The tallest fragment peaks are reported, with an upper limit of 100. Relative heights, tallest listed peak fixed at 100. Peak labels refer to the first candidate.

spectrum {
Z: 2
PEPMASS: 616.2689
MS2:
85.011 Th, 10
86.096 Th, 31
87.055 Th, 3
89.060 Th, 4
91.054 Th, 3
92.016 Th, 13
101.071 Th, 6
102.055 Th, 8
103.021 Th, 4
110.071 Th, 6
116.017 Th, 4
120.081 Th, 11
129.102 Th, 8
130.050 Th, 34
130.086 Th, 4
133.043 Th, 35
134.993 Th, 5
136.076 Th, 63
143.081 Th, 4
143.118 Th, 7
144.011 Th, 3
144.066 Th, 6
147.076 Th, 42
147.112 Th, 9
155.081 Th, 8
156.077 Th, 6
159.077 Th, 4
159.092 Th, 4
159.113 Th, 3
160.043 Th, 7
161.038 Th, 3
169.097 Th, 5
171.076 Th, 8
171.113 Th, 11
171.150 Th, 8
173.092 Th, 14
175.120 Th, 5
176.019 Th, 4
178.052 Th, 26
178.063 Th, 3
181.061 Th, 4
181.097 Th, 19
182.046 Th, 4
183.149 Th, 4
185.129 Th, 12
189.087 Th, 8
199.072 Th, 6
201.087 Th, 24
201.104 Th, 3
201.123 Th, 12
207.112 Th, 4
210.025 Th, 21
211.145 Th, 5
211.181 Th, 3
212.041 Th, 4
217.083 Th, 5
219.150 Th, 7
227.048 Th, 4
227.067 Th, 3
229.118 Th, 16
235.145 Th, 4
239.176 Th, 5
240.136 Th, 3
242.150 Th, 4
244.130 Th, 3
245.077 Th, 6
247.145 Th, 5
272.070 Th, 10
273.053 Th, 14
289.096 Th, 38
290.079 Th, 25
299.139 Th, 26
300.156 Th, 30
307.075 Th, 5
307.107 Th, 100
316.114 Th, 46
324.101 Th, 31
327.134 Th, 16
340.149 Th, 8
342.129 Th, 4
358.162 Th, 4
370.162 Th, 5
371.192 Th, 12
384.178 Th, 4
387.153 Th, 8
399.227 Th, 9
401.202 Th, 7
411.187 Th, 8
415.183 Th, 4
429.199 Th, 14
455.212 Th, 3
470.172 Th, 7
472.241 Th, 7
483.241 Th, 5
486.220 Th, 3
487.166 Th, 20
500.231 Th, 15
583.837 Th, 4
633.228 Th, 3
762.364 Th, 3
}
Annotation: 147.076: y1 +Q, 307.107: y2 +C(+57.02), 470.172: y3 +Y, 633.228: y4 +Y, 201.087: b2 +AE, 316.114: b3 +D, 429.199: b4 +L, 500.231: b5 +A, 762.364: b7 +VY, 130.050: y1-NH3, 289.096: y2-H2O, 290.079: y2-NH3, 411.187: b4-H2O, 173.092: a2, 401.202: a4, 472.241: a5, 300.156: DLA internal, 340.149: EDL-H2O internal, 358.162: EDL internal, 399.227: DLAV internal, 487.166: YYC(+57.02) internal, 86.096: immonium L/I, 101.071: immonium Q, 102.055: immonium E, 133.043: immonium C(cam), 136.076: immonium Y
Match: AEDLAVYYC(+57.02)Q
Match confidence: 99%
Molecular formula: C54H78N12O19S | Mass error: +0.5 ppm | Explained intensity: 53% | Bond coverage: 8 of 9 | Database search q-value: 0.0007 | Peptide ends: one end was not made by the enzyme | Order taken from the database: A1-E2

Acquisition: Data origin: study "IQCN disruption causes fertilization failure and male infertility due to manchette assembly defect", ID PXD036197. Sample origin: Mus musculus. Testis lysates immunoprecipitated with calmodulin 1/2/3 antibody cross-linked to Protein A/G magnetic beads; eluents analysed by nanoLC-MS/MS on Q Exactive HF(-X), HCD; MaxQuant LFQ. Sample details: strain: C57BL/6J; material: testis; time: 8 weeks of age; extract: calmodulin immunoprecipitation eluate. Digestion of the proteins employed trypsin. Measurements were performed with Q Exactive HF as the instrument. Note that fragments of known charge are reported as if singly charged.